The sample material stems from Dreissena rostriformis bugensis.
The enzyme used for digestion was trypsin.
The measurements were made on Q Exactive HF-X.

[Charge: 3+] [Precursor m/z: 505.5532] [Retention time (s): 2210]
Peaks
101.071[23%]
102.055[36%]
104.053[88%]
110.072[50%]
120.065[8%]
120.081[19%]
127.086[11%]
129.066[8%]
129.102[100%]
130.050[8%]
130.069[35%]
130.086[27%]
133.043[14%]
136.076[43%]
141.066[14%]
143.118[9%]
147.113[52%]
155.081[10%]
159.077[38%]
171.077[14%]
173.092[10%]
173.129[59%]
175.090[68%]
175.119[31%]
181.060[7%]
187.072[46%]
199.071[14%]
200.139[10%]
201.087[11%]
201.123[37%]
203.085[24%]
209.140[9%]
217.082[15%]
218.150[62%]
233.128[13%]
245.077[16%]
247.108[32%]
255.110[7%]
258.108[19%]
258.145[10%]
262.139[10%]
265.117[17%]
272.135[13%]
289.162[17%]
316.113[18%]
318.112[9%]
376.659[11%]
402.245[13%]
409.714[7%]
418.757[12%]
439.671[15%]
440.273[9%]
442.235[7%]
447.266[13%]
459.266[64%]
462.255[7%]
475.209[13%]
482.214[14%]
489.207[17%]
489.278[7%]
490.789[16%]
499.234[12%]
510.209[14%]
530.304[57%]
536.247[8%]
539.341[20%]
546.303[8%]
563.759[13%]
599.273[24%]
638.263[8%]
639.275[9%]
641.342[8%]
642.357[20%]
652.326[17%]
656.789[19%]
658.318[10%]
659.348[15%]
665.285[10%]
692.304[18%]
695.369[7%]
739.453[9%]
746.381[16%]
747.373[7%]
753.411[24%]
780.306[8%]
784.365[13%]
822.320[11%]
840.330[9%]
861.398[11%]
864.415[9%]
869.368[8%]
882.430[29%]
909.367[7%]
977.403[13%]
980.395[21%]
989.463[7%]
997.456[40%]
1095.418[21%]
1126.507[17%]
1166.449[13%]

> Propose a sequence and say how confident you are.
MADAEDETYRDAK
Assignment confidence: firm, 99%

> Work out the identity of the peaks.
102.055 (imm E), 104.053 (imm M), 129.102 (y1-H2O), 130.086 (y1-NH3), 136.076 (imm Y), 147.113 (y1), 175.090 (a2), 200.139 (y2-H2O), 201.123 (y2-NH3), 203.085 (b2), 218.150 (y2), 258.108 (internal-ADA), 316.113 (internal-DAE), 318.112 (b3), 489.278 (y4), 499.234 (y8^2+), 536.247 (internal-TYRD), 563.759 (y9^2+), 599.273 (y10^2+), 656.789 (y11^2+), 692.304 (y12^2+), 864.415 (y7-H2O), 882.430 (y7), 997.456 (y8), 1126.507 (y9)
Likely interfering peptide: QNFHQDSEAGINR/3 at m/z 505.91, with 175.119 (y1), 289.162 (y2), 402.245 (y3), 459.266 (y4), 530.304 (y5), 659.348 (y6), 746.381 (y7), 989.463 (y9)